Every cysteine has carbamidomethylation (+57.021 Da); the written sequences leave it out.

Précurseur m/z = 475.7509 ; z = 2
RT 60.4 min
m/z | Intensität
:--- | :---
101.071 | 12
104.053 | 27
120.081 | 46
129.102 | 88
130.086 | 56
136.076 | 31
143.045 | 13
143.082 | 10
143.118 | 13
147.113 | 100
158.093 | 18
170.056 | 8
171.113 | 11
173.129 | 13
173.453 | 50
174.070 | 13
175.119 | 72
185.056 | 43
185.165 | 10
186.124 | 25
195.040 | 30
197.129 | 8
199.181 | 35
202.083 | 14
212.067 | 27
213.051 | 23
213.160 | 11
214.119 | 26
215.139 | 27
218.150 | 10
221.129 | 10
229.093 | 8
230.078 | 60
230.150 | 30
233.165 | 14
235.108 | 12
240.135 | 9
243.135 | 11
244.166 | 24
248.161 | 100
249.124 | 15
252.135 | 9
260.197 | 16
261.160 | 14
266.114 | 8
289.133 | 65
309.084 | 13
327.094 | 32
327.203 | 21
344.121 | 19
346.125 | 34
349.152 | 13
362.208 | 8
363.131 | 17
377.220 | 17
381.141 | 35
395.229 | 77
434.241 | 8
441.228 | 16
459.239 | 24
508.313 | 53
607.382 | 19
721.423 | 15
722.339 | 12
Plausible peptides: {"DNNVLFTK": "99%"}
PTMs: none
Share of listed intensity explained: 55%
Cleavages seen: 6 of 7
From protein: Autotransporter beta-domain protein (HMPREF0397_0488, D5RBA3)
Protein positions: 880-887
Residues whose order the peaks leave open: D1-N2
Matched peaks:
120.081 immonium F
129.102 y1-H2O
130.086 y1-NH3
147.113 y1
185.165 int VL-CO
186.124 int NV-CO
202.083 a2
212.067 b2-H2O
213.051 b2-NH3
213.160 int VL
214.119 int NV
221.129 int FT-CO
229.093 int NN
230.078 b2
230.150 y2-H2O
233.165 int LF-CO
248.161 y2
249.124 int FT
261.160 int LF
327.094 b3-NH3
327.203 int NVL
344.121 b3
362.208 int LFT
377.220 y3-H2O
395.229 y3
508.313 y4
607.382 y5
721.423 y6

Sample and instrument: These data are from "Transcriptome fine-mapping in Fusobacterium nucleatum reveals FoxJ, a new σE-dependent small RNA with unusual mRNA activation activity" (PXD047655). The analysed material came from Fusobacterium nucleatum subsp. nucleatum ATCC 23726. Protein cleavage by trypsin. Fragmentation was carried out by HCD, with Orbitrap Fusion as the instrument.